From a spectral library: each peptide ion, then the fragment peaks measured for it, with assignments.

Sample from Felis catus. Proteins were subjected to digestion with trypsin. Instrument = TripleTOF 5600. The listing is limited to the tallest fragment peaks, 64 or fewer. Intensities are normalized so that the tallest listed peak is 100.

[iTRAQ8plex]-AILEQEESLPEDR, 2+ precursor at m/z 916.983
138.056 : 29
145.107 : 11
168.071 : 12
175.120 : 37 <y1>
201.183 : 18
203.182 : 14
204.087 : 23
205.195 : 15
219.194 : 16
221.194 : 12
246.160 : 11
290.149 : 13 <y2>
305.212 : 22
375.204 : 19
376.233 : 22
376.253 : 49 <b1>
435.244 : 14
436.242 : 16
451.318 : 16
461.333 : 13
489.322 : 26
489.348 : 23
499.225 : 16 <y4-NH3>
516.226 : 13
516.265 : 20
548.330 : 11
602.413 : 27
716.365 : 20 <y6>
731.468 : 21 <b4>
845.412 : 20 <y7>
871.361 : 14
871.390 : 12
908.000 : 11 <p-H2O++>
908.470 : 10 <p-NH3++>
923.460 : 14
963.521 : 11
964.520 : 14
974.472 : 10
1052.511 : 14
1102.515 : 12 <y9>
1103.535 : 10
1117.622 : 14 <b7>
1185.495 : 25
1204.595 : 14
1231.553 : 26 <y10>
1231.593 : 12
1283.622 : 12
1286.536 : 12
1299.726 : 20 <b9-H2O>
1344.591 : 30
1344.644 : 23 <y11>
1344.679 : 32
1371.761 : 44
1371.813 : 16
1399.570 : 16
1399.641 : 29
1400.685 : 13
1457.637 : 15
1457.688 : 11
1457.715 : 14 <y12>
1457.739 : 12
1458.753 : 25
1574.891 : 12
1832.858 : 100
Match probability: 0.99

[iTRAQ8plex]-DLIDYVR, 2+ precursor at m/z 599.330
136.075 : 23 <immonium Y>
143.110 : 6
145.104 : 7
163.101 : 8
175.119 : 40 <y1>
201.184 : 11
203.184 : 7
205.190 : 6
219.194 : 9
229.118 : 7
257.164 : 5 <y2-NH3>
305.212 : 7 <whole tag>
362.227 : 6
377.194 : 6
418.300 : 5
420.236 : 44 <b1>
437.250 : 51 <y3>
477.272 : 6
477.292 : 11
477.314 : 6
529.273 : 7
533.316 : 24 <b2>
533.339 : 6
533.348 : 5
552.280 : 5 <y4>
562.391 : 6
563.299 : 6
578.313 : 11
590.380 : 23
596.333 : 13
605.296 : 5
605.317 : 6
642.358 : 9
646.408 : 12 <b3>
665.349 : 6 <y5>
665.376 : 5
677.378 : 6
686.326 : 6
686.345 : 5
695.399 : 8
740.348 : 7
740.382 : 9
743.401 : 10
761.393 : 8
761.430 : 31 <b4>
761.455 : 12
778.421 : 16
778.447 : 18 <y6>
778.465 : 10
791.348 : 6
791.370 : 11
893.456 : 31
893.495 : 21
894.479 : 7
903.540 : 5
929.475 : 6
979.443 : 6
979.487 : 8
1032.519 : 5
1049.555 : 9
1051.573 : 10
1052.599 : 8
1055.594 : 9
1197.664 : 100
Match probability: 0.99

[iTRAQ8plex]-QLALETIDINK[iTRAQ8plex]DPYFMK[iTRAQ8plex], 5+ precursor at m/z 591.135
110.076 : 5
136.077 : 22 <immonium Y>
139.087 : 6
141.094 : 8
143.107 : 17
145.103 : 15
147.110 : 9
149.116 : 8
157.135 : 7
169.135 : 8
185.092 : 5 <DP-CO internal>
187.144 : 17
201.124 : 12
201.185 : 38
203.120 : 6
203.184 : 17
205.191 : 17
213.087 : 7 <DP internal>
215.140 : 9
219.194 : 27
221.196 : 11
223.201 : 14
229.116 : 5 <ID internal>
233.131 : 19
243.134 : 7 <LE internal>
261.117 : 6
261.130 : 5
305.209 : 23
305.210 : 11 <whole tag>
322.233 : 6
326.170 : 11
330.177 : 7
405.266 : 7
405.287 : 5
408.192 : 5
418.293 : 11
433.268 : 100 <b1>
441.203 : 6
451.298 : 20
451.315 : 42 <y1>
518.353 : 9 <a2>
533.819 : 8
546.331 : 14
546.349 : 58 <b2>
546.375 : 12
548.320 : 8
582.354 : 35 <y2>
589.395 : 6 <a3>
617.381 : 74 <b3>
617.404 : 5
617.421 : 10
624.346 : 6
662.356 : 6
662.376 : 12 <NK[iTRAQ8plex]D internal>
729.420 : 11 <y3>
729.444 : 6
730.444 : 9
730.472 : 15 <b4>
859.503 : 8 <b5>
859.534 : 6
890.470 : 12
890.508 : 8
942.574 : 6
989.550 : 11 <y5>
Match probability: 0.99

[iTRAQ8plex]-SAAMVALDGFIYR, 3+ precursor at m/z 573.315
110.074 : 21
136.075 : 39 <immonium Y>
143.109 : 30
145.102 : 25
153.107 : 17
158.092 : 28 <y1-NH3>
159.089 : 19
166.966 : 27
175.112 : 23
175.124 : 34
183.152 : 18
201.183 : 43
203.186 : 21
205.190 : 17
217.081 : 17
219.188 : 17
259.092 : 70
289.134 : 17
305.207 : 32
314.148 : 15
321.155 : 19 <y2-NH3>
328.132 : 21
338.183 : 19 <y2>
362.229 : 17
374.236 : 23
404.286 : 13
418.293 : 27
419.249 : 21
434.268 : 19
451.304 : 21
463.289 : 36 <b2>
491.282 : 14
506.312 : 23 <a3>
518.342 : 13
531.375 : 19
532.337 : 14
533.307 : 15
534.291 : 19
534.316 : 100 <b3>
546.336 : 15
548.306 : 18
555.292 : 13
612.373 : 17
630.449 : 16
631.370 : 18
637.368 : 23
649.361 : 22
655.349 : 68 <y5>
655.380 : 21
665.342 : 58
665.365 : 34 <b4>
699.427 : 28
717.381 : 19
741.282 : 30
741.314 : 21
764.420 : 23 <b5>
770.368 : 21 <y6>
772.421 : 15
820.487 : 15
853.403 : 19
856.334 : 20
883.461 : 28 <y7>
954.490 : 32 <y8>
957.371 : 19
Match probability: 0.99